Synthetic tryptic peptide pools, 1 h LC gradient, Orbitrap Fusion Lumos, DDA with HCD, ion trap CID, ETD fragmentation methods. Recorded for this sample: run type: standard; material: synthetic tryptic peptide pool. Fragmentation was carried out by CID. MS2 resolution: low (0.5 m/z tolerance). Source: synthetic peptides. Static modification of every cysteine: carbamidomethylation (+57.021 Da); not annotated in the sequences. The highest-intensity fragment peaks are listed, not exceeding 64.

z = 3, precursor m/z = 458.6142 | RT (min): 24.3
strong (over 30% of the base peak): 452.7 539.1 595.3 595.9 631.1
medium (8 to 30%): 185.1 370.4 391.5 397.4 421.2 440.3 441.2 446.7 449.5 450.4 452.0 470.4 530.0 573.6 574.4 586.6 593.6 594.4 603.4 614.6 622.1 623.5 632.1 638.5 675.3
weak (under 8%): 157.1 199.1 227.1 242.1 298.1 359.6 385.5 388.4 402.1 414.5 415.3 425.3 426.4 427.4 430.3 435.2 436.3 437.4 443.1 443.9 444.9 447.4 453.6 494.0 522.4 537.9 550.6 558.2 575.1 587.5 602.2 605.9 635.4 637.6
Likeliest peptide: IALHAELTHLKK (99%)
Elemental formula: C63H108N18O16; Theoretical neutral mass: 1372.8191 Da; Explained intensity: 44%; Bond coverage: 7 of 11; Precursor neutral mass: 1372.821 Da
Annotated peaks: 185.1 = b2+ | 298.1 = b3+ | 370.4 = y6++ | 388.4 = y3+ | 397.4 = y10+++ | 421.2 = y11+++ | 435.2 = b4+ | 452.7 = p-H2O+++ | 470.4 = y8++ | 539.1 = y9++ | 595.3 = y10++ | 614.6 = b11++ | 631.1 = y11++ | 635.4 = b6+